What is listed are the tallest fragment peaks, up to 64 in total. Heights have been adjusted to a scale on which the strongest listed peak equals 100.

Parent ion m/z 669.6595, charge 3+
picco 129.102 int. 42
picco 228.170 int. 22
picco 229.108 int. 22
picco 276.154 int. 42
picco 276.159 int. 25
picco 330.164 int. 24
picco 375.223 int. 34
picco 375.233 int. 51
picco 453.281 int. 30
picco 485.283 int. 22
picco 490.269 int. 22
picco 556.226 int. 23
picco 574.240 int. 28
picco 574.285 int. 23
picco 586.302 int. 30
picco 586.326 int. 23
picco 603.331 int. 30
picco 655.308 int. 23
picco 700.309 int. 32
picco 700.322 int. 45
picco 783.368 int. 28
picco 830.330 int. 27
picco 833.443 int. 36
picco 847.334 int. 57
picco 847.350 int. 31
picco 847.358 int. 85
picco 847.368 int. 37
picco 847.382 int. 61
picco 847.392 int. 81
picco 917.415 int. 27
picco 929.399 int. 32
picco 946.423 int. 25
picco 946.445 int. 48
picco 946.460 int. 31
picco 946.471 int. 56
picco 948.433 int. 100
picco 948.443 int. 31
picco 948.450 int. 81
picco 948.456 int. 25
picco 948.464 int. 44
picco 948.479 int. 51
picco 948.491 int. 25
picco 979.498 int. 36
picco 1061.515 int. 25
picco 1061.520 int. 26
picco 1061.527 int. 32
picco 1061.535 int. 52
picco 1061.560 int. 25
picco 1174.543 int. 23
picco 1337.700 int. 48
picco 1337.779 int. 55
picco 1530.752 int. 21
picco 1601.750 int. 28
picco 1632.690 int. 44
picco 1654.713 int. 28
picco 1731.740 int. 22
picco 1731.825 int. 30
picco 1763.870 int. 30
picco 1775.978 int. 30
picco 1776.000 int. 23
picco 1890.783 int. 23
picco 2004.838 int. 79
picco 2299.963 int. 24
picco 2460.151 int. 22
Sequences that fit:
1) NKVDENM(ox)VIDETLDVKE | very high
Modified residues: oxidation on M7; Formula: C83H139N21O34S; Calculated monoisotopic mass: 2005.9514 Da; Precursor mass error: +2.6 ppm; Bond coverage: 8 of 16; Observed mass: 2005.957 Da; Order not fixed by the main ion series: N1-N6, E11-T12, L13-D14, K16-E17
Ions assigned:
picco 129.102 int. 42 (n/a)
picco 228.170 int. 22 (n/a)
picco 229.108 int. 22 (n/a)
picco 276.154 int. 42 (y2)
picco 276.159 int. 25 (n/a)
picco 330.164 int. 24 (internal TLD)
picco 375.223 int. 34 (y3)
picco 375.233 int. 51 (n/a)
picco 453.281 int. 30 (n/a)
picco 485.283 int. 22 (n/a)
picco 490.269 int. 22 (n/a)
picco 556.226 int. 23 (n/a)
picco 574.240 int. 28 (n/a)
picco 574.285 int. 23 (n/a)
picco 586.302 int. 30 (n/a)
picco 586.326 int. 23 (n/a)
picco 603.331 int. 30 (y5)
picco 655.308 int. 23 (n/a)
picco 700.309 int. 32 (n/a)
picco 700.322 int. 45 (b6)
picco 783.368 int. 28 (b7-CH4SO)
picco 830.330 int. 27 (b7-NH3)
picco 833.443 int. 36 (y7)
picco 847.334 int. 57 (n/a)
picco 847.350 int. 31 (n/a)
picco 847.358 int. 85 (b7)
picco 847.368 int. 37 (n/a)
picco 847.382 int. 61 (n/a)
picco 847.392 int. 81 (n/a)
picco 917.415 int. 27 (n/a)
picco 929.399 int. 32 (b8-NH3)
picco 946.423 int. 25 (b8)
picco 946.445 int. 48 (n/a)
picco 946.460 int. 31 (n/a)
picco 946.471 int. 56 (n/a)
picco 948.433 int. 100 (n/a)
picco 948.443 int. 31 (n/a)
picco 948.450 int. 81 (y8)
picco 948.456 int. 25 (n/a)
picco 948.464 int. 44 (n/a)
picco 948.479 int. 51 (n/a)
picco 948.491 int. 25 (n/a)
picco 979.498 int. 36 (n/a)
picco 1061.515 int. 25 (n/a)
picco 1061.520 int. 26 (n/a)
picco 1061.527 int. 32 (n/a)
picco 1061.535 int. 52 (y9)
picco 1061.560 int. 25 (n/a)
picco 1174.543 int. 23 (b10)
picco 1337.700 int. 48 (n/a)
picco 1337.779 int. 55 (n/a)
picco 1530.752 int. 21 (n/a)
picco 1601.750 int. 28 (y14-CH4SO)
picco 1632.690 int. 44 (n/a)
picco 1654.713 int. 28 (n/a)
picco 1731.740 int. 22 (n/a)
picco 1731.825 int. 30 (b15)
picco 1763.870 int. 30 (n/a)
picco 1775.978 int. 30 (n/a)
picco 1776.000 int. 23 (n/a)
picco 1890.783 int. 23 (n/a)
picco 2004.838 int. 79 (n/a)
picco 2299.963 int. 24 (n/a)
picco 2460.151 int. 22 (n/a)

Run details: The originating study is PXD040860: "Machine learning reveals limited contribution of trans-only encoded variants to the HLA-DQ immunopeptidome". Organism of origin: Homo sapiens. Conditions of this sample: run type: fraction series; strain: IHW09063; material: HLA-homozygous B lymphoblastoid cells; medium: RPMI with 15% fetal bovine serum and sodium pyruvate; extract: HLA-DQ-bound peptides (SPVL3 antibody affinity eluate); fraction: RP-HPLC fraction 21. Digestion: none; peptides measured without protease treatment. Instrument: TripleTOF 5600.